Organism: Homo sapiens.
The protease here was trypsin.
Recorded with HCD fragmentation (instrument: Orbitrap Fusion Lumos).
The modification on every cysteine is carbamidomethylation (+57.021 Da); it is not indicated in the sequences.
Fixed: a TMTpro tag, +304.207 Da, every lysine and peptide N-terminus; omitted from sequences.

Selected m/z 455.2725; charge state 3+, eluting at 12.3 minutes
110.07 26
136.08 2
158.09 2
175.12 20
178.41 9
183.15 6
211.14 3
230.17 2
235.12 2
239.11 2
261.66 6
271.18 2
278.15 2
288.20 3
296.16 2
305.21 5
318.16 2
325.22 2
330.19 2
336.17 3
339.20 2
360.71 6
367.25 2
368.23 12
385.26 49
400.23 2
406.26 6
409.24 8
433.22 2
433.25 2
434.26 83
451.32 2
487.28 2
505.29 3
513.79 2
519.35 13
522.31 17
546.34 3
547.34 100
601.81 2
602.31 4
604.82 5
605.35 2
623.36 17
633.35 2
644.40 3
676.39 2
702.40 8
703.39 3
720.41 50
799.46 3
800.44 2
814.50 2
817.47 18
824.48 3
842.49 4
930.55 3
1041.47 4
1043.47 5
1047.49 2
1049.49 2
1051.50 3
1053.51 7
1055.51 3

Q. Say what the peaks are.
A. y(1) at 175.12; y(2) at 288.20; y(3) at 385.26; y(4) at 522.31; y(4) 2+ at 261.66; y(5) at 623.36; y(6) at 720.41; y(6) 2+ at 360.71; y(7) at 817.47; y(7) 2+ at 409.24; y(8) at 930.55; b(1) at 434.26; b(2) at 547.34; b(3) at 644.40; b(5) at 842.49; y(1)-NH3 at 158.09; y(2)-NH3 at 271.18; y(3)-H2O at 367.25; y(3)-NH3 at 368.23; y(4)-NH3 at 505.29; y(5)-H2O at 605.35; y(6)-H2O at 702.40; y(6)-NH3 at 703.39; y(7)-H2O at 799.46; y(7)-NH3 at 800.44; y(7)-H2O 2+ at 400.23; b(5)-H2O at 824.48; a(1) at 406.26; a(2) at 519.35; a(5) at 814.50; int. LP-CO at 183.15; int. LP at 211.14; int. HP at 235.12; int. TH at 239.11; int. PPT-H2O at 278.15; int. PPT at 296.16; int. PTH-H2O at 318.16; int. PTH at 336.17; int. PPTH at 433.22; imm(H) at 110.07; whole tag at 305.21

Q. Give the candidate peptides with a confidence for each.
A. ELPPTHPIR
P(correct): 0.99

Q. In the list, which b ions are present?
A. b1, b2, b3 and b5.

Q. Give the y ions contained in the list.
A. y1, y2, y3, y4, y5, y6, y7 and y8.